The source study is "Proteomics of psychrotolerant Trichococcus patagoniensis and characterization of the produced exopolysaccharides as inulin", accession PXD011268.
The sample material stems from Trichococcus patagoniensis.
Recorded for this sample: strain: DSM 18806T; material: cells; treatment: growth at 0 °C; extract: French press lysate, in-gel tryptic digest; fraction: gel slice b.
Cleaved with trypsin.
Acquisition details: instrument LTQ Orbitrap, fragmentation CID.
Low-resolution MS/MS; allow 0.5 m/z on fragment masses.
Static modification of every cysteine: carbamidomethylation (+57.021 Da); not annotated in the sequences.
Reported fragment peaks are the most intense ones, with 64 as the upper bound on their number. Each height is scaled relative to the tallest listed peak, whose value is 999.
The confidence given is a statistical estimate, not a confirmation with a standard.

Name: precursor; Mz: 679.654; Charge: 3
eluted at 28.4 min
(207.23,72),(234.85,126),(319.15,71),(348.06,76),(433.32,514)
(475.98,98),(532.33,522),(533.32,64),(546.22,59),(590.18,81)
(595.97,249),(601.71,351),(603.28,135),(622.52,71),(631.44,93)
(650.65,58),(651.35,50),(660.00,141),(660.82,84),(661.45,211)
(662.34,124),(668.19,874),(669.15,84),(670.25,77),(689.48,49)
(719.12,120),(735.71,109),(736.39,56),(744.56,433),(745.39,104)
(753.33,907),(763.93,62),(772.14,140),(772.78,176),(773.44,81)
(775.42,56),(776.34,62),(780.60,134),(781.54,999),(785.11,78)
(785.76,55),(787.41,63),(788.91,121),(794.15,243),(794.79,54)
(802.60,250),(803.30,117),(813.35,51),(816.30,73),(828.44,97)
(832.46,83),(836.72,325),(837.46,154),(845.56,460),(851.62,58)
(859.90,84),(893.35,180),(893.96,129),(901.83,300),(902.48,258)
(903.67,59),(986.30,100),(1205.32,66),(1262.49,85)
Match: SFLQGWKDENGNEVNSGR
Confidence: 0.99
Molecular formula: C86H129N27O31
Theoretical neutral mass: 2035.9348 Da
Intensity explained: 51%
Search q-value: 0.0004
Measured neutral mass: 2035.940 Da
Stretches of unproven order: S1-F2, G5-W6, D8-E9, S16-R18
What each peak is:
* 319.15 = y3 +SGR
* 433.32 = y4 +N
* 532.33 = y5 +V
* 661.45 = y6 +E
* 775.42 = y7 +N
* 832.46 = y8 +G
* 595.97 = y11^2+ +DEN
* 660.00 = y12^2+ +K
* 781.54 = y14^2+ +GW
* 845.56 = y15^2+ +Q
* 901.83 = y16^2+ +L
* 601.71 = y16^3+
* 348.06 = b3 +SFL
* 546.22 = b9^2+
* 603.28 = b10^2+ +N
* 1262.49 = b11 +G
* 803.30 = b14^2+ +NEV
* 859.90 = b15^2+ +N
* 794.15 = b14-H2O^2+
* 207.23 = a2
* 753.33 = b13^2+ or y13^2+